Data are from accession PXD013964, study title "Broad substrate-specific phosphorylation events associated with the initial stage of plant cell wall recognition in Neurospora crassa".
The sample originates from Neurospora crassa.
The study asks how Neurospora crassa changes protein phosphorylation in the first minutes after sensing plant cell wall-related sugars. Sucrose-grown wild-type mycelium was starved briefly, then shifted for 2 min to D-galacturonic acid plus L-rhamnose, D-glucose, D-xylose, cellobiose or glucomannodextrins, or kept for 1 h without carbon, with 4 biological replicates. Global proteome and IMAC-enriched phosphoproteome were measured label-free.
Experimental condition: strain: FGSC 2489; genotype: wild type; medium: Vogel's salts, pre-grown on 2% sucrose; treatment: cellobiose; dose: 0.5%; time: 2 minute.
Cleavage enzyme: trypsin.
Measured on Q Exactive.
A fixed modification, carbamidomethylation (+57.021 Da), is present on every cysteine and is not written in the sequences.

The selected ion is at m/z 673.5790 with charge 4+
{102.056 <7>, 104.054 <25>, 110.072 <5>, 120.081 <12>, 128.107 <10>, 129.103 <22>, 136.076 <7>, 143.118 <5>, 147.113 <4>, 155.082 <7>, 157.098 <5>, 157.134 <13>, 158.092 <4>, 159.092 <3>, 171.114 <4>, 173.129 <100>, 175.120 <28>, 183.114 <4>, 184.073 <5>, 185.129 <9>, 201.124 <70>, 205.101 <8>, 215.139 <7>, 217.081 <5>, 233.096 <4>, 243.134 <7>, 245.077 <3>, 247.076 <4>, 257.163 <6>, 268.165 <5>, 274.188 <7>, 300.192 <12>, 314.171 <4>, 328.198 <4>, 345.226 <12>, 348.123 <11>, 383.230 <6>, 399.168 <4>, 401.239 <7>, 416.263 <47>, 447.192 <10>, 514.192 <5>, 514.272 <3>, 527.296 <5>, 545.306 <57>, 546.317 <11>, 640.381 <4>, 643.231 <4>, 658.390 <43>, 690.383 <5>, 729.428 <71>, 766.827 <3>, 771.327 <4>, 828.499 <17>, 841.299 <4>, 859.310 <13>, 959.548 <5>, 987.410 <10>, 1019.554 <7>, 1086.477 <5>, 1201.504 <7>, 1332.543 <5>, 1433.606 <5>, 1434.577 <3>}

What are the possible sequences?
#1 SIVTMDVKPWDDETDMVALEAAVR (secure, 99%)

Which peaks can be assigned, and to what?
y1: 175.120
y2: 274.188
y3: 345.226
y4: 416.263
y5: 545.306
y6: 658.390
y7: 729.428
y8: 828.499
b2: 201.124
b3: 300.192
b4: 401.239
y1-NH3: 158.092
y2-NH3: 257.163
y3-NH3: 328.198
y5-H2O: 527.296
y6-H2O: 640.381
b2-H2O: 183.114
b4-H2O: 383.230
b5-H2O: 514.272
a2: 173.129
int VA-CO: 143.118
int AL-CO: 157.134
int VA: 171.114
int AL: 185.129
int TM-CO: 205.101
int LE-CO: 215.139
int TD: 217.081
int TM: 233.096
int LE: 243.134
int DE: 245.077
int MD: 247.076
int ALE: 314.171
int TMD: 348.123
int PWD: 399.168
int VTMD: 447.192
int PWDD: 514.192
Imm-E: 102.056
Imm-M: 104.054
Imm-W: 159.092

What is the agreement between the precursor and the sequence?
Referenced to the computed m/z of 673.5806, the error is -2.3 ppm.

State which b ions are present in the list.
b2, b3 and b4.